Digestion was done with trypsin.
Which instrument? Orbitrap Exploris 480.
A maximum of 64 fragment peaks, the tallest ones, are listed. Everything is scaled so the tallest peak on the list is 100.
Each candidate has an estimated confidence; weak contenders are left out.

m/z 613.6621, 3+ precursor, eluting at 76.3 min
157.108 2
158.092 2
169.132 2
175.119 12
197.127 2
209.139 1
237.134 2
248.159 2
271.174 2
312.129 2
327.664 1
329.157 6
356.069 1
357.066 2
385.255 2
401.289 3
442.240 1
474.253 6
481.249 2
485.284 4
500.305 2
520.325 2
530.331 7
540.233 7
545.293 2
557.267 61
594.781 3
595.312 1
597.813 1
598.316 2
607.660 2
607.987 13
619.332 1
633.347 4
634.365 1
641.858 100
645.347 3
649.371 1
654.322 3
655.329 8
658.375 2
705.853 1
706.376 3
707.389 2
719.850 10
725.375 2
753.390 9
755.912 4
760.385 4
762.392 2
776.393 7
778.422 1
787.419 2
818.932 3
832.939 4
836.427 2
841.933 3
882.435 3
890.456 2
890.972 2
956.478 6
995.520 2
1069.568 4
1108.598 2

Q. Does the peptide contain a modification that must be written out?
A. Negative.

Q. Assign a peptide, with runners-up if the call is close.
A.
* RGDIDPVIGRDDEIIR - 0.99

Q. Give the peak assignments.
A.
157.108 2 y1-H2O
158.092 2 y1-NH3
169.132 2 int(PV-CO)
175.119 12 y1
197.127 2 int(PV)
209.139 1 ?
237.134 2 ?
248.159 2 ?
271.174 2 y2-NH3
312.129 2 b3-NH3
327.664 1 b6++
329.157 6 b3
356.069 1 ?
357.066 2 ?
385.255 2 ?
401.289 3 y3
442.240 1 b4
474.253 6 ?
481.249 2 ?
485.284 4 ?
500.305 2 ?
520.325 2 ?
530.331 7 y4
540.233 7 ?
545.293 2 ?
557.267 61 b5
594.781 3 ?
595.312 1 ?
597.813 1 b11++
598.316 2 b11++ M+1
607.660 2 precursor-H2O+++
607.987 13 precursor-NH3+++
619.332 1 ?
633.347 4 y11-NH3++
634.365 1 ?
641.858 100 y11++
645.347 3 ?
649.371 1 ?
654.322 3 b6
655.329 8 b12++
658.375 2 ?
705.853 1 ?
706.376 3 ?
707.389 2 ?
719.850 10 b13++
725.375 2 ?
753.390 9 b7
755.912 4 y13++
760.385 4 y6
762.392 2 ?
776.393 7 b14++
778.422 1 ?
787.419 2 ?
818.932 3 ?
832.939 4 b15++
836.427 2 ?
841.933 3 y15++
882.435 3 ?
890.456 2 ?
890.972 2 ?
956.478 6 y8-NH3
995.520 2 ?
1069.568 4 y9-NH3
1108.598 2 ?

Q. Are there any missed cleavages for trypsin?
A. 2 missed: after R1 and R10.